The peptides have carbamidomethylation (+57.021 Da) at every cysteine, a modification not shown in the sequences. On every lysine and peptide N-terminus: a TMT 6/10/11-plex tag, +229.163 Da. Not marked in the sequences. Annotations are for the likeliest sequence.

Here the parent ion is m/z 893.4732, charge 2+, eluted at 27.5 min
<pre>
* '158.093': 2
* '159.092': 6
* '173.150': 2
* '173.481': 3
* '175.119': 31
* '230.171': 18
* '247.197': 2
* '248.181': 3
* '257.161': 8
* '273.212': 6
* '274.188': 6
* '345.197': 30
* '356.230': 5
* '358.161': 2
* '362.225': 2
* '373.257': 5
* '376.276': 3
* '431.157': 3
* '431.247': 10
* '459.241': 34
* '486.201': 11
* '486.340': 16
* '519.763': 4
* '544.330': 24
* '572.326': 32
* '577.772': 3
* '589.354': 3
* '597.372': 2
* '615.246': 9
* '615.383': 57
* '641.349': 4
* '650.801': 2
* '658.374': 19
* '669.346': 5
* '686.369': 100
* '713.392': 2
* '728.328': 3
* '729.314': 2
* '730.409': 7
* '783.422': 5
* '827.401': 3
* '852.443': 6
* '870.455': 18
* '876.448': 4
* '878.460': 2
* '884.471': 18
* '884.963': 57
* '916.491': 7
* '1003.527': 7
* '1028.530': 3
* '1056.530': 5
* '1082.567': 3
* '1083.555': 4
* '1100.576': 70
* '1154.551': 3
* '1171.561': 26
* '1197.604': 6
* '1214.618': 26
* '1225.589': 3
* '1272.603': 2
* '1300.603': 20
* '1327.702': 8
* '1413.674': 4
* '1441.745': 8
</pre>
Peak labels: 158.093 -> y1-17 | 159.092 -> W immonium | 175.119 -> y1 | 230.171 -> intact tag | 257.161 -> y2-17 | 274.188 -> y2 | 345.197 -> b1 | 356.230 -> y3-17 | 358.161 -> int DEI | 373.257 -> y3 | 431.157 -> int WDE | 431.247 -> a2 | 459.241 -> b2 | 486.201 -> int PSWD | 486.340 -> y4 | 544.330 -> a3 | 572.326 -> b3 | 597.372 -> y5-18 | 615.246 -> int PSWDE | 615.383 -> y5 | 658.374 -> a4 | 669.346 -> b4-17 | 686.369 -> b4 | 728.328 -> int PSWDEI | 730.409 -> y6 | 783.422 -> b5 | 852.443 -> b6-18 | 870.455 -> b6 | 884.471 -> prec-18^2+ | 884.963 -> prec-17^2+ | 916.491 -> y7 | 1003.527 -> y8 | 1056.530 -> b7 | 1082.567 -> y9-18 | 1083.555 -> y9-17 | 1100.576 -> y9 | 1171.561 -> b8 | 1214.618 -> y10 | 1272.603 -> a9 | 1300.603 -> b9 | 1327.702 -> y11 | 1413.674 -> b10 | 1441.745 -> y12
Proposed sequence: DNLNPSWDEIVVR
Confidence: 0.99
Alternative assignments: none
Chemical formula: C76[13C]4H125N20[15N]O25
Cleavages seen: 12 of 12
Protein's organism: Chlamydomonas reinhardtii
Neutral mass: 1784.932 Da
Order not shown by the fragments: none

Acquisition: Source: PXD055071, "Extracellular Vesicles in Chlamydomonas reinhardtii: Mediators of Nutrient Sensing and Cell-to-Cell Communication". In terms of species, the sample is from Chlamydomonas reinhardtii. Sample conditions: material: extracellular vesicles from culture medium. Peptides were generated by digestion with trypsin. For these measurements the instrument was Orbitrap Fusion and fragmentation was done by HCD.